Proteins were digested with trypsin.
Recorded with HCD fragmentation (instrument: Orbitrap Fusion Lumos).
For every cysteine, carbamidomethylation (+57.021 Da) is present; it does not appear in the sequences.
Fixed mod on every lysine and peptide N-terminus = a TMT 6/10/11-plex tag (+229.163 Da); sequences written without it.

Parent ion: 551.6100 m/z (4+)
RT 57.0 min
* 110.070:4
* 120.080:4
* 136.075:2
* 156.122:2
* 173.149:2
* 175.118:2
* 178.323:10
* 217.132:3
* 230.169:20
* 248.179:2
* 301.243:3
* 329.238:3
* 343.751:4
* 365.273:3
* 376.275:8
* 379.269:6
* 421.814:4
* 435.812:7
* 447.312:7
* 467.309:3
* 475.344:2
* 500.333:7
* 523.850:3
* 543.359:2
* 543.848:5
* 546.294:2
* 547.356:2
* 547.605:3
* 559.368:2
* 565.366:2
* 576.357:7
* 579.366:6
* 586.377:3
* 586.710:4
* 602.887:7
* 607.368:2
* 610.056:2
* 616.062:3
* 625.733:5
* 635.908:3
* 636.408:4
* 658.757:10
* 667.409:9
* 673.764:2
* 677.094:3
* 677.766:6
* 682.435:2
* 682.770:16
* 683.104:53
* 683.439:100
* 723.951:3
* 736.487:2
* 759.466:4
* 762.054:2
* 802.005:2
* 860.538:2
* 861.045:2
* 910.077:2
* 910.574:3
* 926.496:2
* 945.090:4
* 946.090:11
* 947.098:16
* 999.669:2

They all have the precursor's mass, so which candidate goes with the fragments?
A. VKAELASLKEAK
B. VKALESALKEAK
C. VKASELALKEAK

B.

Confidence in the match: 0.99
Peak labels:
y1	376.28
y2	447.31
y3	576.36
y4 2+	467.31
y5 2+	523.85
y6 2+	559.37
y7 2+	602.89
y8 2+	667.41
y9 2+	723.95
y10 2+	759.47
y11 3+	625.73
b1	329.24
b2 2+	343.75
b3 2+	379.27
b4 2+	435.81
b5	999.67
b5 2+	500.33
b6 2+	543.85
b7 2+	579.37
b8 2+	635.91
b9 3+	543.36
b10 3+	586.38
b11 3+	610.06
a1	301.24
prec-NH3 4+	547.36
tag ion	230.17
prec-NH3 4+ isotope	547.61
b10 3+ isotope	586.71
b8 2+ isotope	636.41